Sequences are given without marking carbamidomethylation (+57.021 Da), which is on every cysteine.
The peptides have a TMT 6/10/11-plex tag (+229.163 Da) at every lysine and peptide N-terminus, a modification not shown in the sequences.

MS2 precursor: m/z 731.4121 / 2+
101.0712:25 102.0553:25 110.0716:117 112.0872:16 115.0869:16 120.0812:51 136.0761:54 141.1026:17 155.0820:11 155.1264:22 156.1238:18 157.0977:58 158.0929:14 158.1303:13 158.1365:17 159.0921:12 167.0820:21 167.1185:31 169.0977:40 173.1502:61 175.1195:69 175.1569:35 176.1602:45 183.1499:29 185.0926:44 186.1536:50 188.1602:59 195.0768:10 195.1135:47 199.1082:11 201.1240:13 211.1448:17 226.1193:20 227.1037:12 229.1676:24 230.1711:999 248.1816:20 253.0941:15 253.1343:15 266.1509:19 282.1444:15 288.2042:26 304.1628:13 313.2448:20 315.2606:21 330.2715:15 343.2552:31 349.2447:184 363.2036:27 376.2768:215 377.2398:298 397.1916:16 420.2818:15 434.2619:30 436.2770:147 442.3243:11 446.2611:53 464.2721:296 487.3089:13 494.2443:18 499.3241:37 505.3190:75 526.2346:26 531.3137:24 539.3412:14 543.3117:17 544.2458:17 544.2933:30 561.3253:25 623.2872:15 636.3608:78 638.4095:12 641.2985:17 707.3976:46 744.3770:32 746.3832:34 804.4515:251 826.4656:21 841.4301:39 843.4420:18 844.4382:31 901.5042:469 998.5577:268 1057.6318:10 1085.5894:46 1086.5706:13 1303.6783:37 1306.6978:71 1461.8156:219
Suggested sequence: FSPPPAMEK (prob. 99%)
Formula: C62[13C]8H110N12[15N]2O17S
Intensity explained: 74%
Stretches of unproven order: none
Peaks accounted for: y1 = 376.2768, y2 = 505.3190, y3 = 636.3608, y4 = 707.3976, y5 = 804.4515, y6 = 901.5042, y7 = 998.5577, y8 = 1085.5894, b1 = 377.2398, b2 = 464.2721, b3 = 561.3253, b6 = 826.4656, y2-H2O = 487.3089, b2-H2O = 446.2611, b3-H2O = 543.3117, a1 = 349.2447, a2 = 436.2770, precursor = 1461.8156, PA-CO internal = 141.1026, SP-CO internal = 157.0977, SP-H2O internal = 167.0820, PP-CO internal = 167.1185, PA internal = 169.0977, SP internal = 185.0926, PP internal = 195.1135, PPA internal = 266.1509, SPP internal = 282.1444, PPPA internal = 363.2036, PPAM internal = 397.1916, PPPAM internal = 494.2443, PPAME internal = 526.2346, PPPAME internal = 623.2872, imm(E) = 102.0553, imm(F) = 120.0812, tag ion = 230.1711

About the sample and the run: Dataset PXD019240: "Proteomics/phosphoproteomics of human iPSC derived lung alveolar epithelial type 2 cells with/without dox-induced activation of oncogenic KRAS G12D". The sample is from Homo sapiens. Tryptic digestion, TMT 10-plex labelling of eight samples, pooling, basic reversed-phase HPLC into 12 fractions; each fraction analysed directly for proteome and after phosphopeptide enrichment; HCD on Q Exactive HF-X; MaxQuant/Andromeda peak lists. Conditions of this sample: strain: iPSC line with NKX2-1 GFP and SFTPC tdTomato reporters; material: iPSC-derived alveolar epithelial type 2 cells; genotype: doxycycline-inducible KRAS G12D in AAVS1; extract: whole proteome; tmt mix: doxycycline vs vehicle. Digestion of the proteins employed trypsin. The instrument used was Q Exactive HF-X. Charge deconvolution was applied to those fragments whose charge was readable.